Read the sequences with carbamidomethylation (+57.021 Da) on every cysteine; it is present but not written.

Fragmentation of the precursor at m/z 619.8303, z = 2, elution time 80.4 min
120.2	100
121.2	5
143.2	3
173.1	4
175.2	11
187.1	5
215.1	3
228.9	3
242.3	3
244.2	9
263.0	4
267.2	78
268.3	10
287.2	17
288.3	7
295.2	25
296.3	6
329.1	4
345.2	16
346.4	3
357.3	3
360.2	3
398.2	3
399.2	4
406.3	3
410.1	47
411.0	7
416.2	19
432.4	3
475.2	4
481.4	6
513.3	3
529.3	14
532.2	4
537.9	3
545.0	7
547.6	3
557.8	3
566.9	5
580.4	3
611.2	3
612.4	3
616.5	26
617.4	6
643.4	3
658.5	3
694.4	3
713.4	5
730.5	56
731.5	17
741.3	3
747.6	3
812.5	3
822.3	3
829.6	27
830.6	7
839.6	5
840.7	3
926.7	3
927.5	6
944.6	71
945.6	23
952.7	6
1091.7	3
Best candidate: FFDVNSLAGLR (99%)
Mods: none; Monoisotopic mass: 1237.6455 Da; Intensity explained: 64%; Observed mass: 1237.646 Da; Order not shown by the fragments: none
Labelled peaks:
- 175.2: y1
- 267.2: a2
- 288.3: y2
- 295.2: b2
- 345.2: y3
- 398.2: y4-18
- 410.1: b3
- 411.0: b3+i
- 416.2: y4
- 529.3: y5
- 616.5: y6
- 617.4: y6+i
- 713.4: y7-17
- 730.5: y7
- 731.5: y7+i
- 812.5: y8-17
- 829.6: y8
- 830.6: y8+i
- 927.5: y9-17
- 944.6: y9
- 945.6: y9+i
- 1091.7: y10

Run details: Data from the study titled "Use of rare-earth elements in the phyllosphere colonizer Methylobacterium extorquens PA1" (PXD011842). Material from Methylorubrum extorquens PA1 was analysed. Experimental condition: strain: PA1; material: bacterial cells. Enzyme: trypsin. MS2 spectra: HCD, acquired on Orbitrap Fusion. Expect fragment mass errors of up to 0.5 m/z.